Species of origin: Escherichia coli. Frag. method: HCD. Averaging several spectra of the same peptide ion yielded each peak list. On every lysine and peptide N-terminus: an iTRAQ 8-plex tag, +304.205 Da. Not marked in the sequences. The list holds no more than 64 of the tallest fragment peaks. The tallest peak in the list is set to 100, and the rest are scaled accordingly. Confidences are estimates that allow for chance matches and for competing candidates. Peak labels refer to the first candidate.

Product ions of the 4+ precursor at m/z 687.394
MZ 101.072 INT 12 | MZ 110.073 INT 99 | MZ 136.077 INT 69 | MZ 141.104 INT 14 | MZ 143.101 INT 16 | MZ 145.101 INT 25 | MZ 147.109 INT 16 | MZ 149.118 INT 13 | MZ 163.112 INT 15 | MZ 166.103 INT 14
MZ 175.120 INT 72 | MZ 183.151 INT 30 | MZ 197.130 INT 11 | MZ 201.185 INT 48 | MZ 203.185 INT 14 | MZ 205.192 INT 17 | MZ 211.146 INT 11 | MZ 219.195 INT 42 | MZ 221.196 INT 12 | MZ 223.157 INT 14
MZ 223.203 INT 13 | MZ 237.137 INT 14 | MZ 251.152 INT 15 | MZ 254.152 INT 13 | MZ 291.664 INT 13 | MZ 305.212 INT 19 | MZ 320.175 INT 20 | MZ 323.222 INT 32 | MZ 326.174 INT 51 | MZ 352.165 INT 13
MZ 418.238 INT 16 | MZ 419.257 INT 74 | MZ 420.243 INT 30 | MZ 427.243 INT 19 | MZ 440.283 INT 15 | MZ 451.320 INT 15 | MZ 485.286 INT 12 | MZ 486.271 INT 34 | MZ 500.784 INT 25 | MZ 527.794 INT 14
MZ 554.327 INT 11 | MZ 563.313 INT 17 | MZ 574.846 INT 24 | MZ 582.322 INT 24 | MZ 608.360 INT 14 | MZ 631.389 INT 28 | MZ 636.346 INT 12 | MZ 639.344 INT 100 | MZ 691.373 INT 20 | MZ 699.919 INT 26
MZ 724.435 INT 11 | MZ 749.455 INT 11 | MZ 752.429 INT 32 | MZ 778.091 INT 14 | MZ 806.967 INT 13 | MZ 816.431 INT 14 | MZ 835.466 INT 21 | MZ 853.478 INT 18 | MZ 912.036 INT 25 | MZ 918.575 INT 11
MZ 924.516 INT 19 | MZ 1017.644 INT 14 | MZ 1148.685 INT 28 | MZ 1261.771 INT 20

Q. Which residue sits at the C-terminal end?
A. R (arginine).

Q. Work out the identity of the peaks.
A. 175.120 y1; 486.271 y4; 918.575 y5; 1017.644 y6; 1148.685 y7; 574.846 y7^2; 1261.771 y8; 631.389 y8^2; 699.919 y9^2; 749.455 y10^2; 806.967 y11^2; 912.036 y13^2; 608.360 y13^3; 419.257 b1; 582.322 b2; 639.344 b3; 752.429 b4; 853.478 b5; 924.516 b6; 835.466 b5-H2O; 554.327 a2; 724.435 a4; 183.151 int PI-CO; 197.130 int PV; 211.146 int PI; 223.157 int HL-CO; 237.137 int VH; 251.152 int HL; 326.174 int PID; 352.165 int DVH; 110.073 Imm-H; 136.077 Imm-Y; 305.212 tag ion

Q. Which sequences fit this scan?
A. NYGITAPIDVHLMVKPVDR
ID confidence: high, 99%

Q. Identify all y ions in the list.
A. y1, y4, y5, y6, y7, y8, y9, y10, y11 and y13.